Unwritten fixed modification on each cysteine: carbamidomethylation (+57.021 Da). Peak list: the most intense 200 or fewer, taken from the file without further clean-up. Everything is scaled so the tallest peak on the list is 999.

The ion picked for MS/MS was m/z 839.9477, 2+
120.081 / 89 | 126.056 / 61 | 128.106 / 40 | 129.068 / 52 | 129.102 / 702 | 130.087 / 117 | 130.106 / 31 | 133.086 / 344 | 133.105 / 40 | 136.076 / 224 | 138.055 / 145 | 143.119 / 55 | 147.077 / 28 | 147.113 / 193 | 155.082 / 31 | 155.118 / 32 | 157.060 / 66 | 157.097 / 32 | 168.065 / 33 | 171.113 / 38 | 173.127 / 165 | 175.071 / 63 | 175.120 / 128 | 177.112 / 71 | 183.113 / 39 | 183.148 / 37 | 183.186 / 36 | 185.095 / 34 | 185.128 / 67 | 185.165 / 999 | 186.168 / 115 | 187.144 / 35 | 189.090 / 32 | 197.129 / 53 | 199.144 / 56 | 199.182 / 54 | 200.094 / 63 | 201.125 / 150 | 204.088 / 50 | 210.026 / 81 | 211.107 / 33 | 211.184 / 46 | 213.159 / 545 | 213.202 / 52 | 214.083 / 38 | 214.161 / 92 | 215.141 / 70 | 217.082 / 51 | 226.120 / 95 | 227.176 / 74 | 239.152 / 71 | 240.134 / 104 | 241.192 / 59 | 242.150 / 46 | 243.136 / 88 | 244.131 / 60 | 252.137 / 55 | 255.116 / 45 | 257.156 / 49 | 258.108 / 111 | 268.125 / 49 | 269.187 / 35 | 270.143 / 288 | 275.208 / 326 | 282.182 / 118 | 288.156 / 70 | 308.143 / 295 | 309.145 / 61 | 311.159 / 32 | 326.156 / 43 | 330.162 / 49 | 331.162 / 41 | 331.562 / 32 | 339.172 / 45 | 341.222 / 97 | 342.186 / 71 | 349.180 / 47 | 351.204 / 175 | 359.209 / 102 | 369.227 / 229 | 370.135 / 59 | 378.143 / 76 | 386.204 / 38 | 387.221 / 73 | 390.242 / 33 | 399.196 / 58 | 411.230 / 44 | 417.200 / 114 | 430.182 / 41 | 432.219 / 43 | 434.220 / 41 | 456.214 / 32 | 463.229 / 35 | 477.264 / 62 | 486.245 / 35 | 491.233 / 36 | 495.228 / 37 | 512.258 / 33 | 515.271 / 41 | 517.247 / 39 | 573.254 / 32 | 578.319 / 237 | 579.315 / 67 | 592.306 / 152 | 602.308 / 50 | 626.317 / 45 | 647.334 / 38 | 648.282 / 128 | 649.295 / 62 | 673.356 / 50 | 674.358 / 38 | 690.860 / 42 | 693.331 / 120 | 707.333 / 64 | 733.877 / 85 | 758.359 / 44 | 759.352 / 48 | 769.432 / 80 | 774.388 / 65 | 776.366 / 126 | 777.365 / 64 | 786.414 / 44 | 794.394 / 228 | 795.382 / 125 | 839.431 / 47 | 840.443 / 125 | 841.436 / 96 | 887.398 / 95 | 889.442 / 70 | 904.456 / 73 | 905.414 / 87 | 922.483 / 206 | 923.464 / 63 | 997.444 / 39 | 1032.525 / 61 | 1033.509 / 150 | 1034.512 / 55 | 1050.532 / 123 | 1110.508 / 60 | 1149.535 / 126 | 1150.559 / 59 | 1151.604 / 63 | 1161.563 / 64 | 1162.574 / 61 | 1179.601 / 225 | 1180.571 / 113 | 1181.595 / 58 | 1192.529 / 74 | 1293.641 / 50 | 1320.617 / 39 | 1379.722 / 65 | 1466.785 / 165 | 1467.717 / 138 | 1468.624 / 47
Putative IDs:
1) VISSIEQKTDTSDKK	confident, 99%
Formula: C70H123N19O28
Intensity explained: 41%
From protein: 14-3-3 protein theta (Ywhaq, P68254)
Position in protein: 61-75
Residues the ladder does not order: V1-I2
What each peak is: y1-H2O at 129.102; y1-NH3 at 130.087; y1-H2O M+1 at 130.106; y1 at 147.113; a2 at 185.165; a2 M+1 at 186.168; b2 at 213.159; b2 M+1 at 214.161; internal-ISS-H2O at 270.143; y2 at 275.208; b3-H2O at 282.182; internal-ISS at 288.156; internal-SDK at 331.162; internal-EQK at 386.204; b4 at 387.221; y3 at 390.242; internal-SSIE at 417.200; y4 at 477.264; y5 at 578.319; y6 at 693.331; y13²⁺ at 733.877; y7-H2O at 776.366; y7-H2O M+1 at 777.365; y7 at 794.394; y8-H2O at 904.456; y8 at 922.483; y9-H2O at 1032.525; y9-NH3 at 1033.509; y9-NH3 M+1 at 1034.512; y9 at 1050.532; y10-H2O at 1161.563; y10-H2O M+1 at 1162.574; y10 at 1179.601; y12 at 1379.722

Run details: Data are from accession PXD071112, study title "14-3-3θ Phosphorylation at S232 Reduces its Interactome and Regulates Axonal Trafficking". The sample derives from Mus musculus. Experimental condition: material: cerebral cortex; genotype: Cre control; sex: female; time: 3 months of age; extract: anti-14-3-3θ immunoprecipitation. Proteins were digested with trypsin. Fragmentation was carried out by HCD, with LTQ Orbitrap Velos as the instrument.